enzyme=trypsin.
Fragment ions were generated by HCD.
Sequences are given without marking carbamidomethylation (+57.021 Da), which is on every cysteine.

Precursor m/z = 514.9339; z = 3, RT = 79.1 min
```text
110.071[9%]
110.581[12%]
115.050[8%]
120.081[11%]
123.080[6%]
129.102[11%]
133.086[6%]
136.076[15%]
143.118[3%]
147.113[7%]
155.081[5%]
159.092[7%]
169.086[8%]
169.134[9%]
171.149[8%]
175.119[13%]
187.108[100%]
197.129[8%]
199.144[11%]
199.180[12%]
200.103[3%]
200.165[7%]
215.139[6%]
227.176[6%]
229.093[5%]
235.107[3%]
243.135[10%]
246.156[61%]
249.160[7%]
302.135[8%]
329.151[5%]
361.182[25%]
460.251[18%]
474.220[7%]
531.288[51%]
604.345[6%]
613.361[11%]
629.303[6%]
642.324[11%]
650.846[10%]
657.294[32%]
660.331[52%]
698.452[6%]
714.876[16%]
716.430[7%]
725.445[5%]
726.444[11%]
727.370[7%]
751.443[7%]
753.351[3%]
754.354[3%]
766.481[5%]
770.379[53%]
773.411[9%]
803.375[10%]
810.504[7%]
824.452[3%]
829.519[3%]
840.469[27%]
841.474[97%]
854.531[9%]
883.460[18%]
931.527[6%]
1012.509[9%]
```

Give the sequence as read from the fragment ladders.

From precursor m/z 514.9339 and charge 3+, the neutral mass comes to 1541.780 Da.

Take water plus a proton (19.018) as the start and read the y series from the C-terminus:
y1 175.119: +156.101 = R
y2 246.156: +71.037 = A
y3 361.182: +115.026 = D
y4 460.251: +99.069 = V
y5 531.288: +71.037 = A
y6 660.331: +129.043 = E
y7 773.411: +113.080 = L/I
MH+ exceeds the last y ion by 769.38, corresponding to unidentified residues

b ions, from the N-terminus, starting at a proton (1.007):
b ion 115.050: +114.043 = perhaps N, or G + G
b ion 657.294: +542.244 = unidentified residues
b ion 770.379: +113.085 = L/I
b ion 883.460: +113.081 = L/I
b ion 1012.509: +129.049 = E

Putting the steps together: <gap 114.043><gap 542.244>LLEAVDAR. This is not a full sequence. Any L could be I.

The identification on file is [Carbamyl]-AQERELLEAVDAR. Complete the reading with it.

[Carbamyl]-A accounts for the 114.043 gap (calc. 114.043).
QERE accounts for the 542.244 gap (calc. 542.245).
The whole peptide comes to 1541.780 Da, against 1541.780 measured.

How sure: 0.99
Fragment ions: {"y1": 175.119, "y2": 246.156, "y3": 361.182, "y4": 460.251, "y5": 531.288, "y6": 660.331, "y7": 773.411, "y11^2": 650.846, "y12^2": 714.876, "b1": 115.050, "b5": 657.294, "b5^2": 329.151, "b6": 770.379, "b7": 883.460, "b8": 1012.509, "y6-18": 642.324, "b6-17": 753.351, "a5": 629.303, "LL-28 internal": 199.180, "EL-28 internal": 215.139, "LL internal": 227.176, "EL internal": 243.135}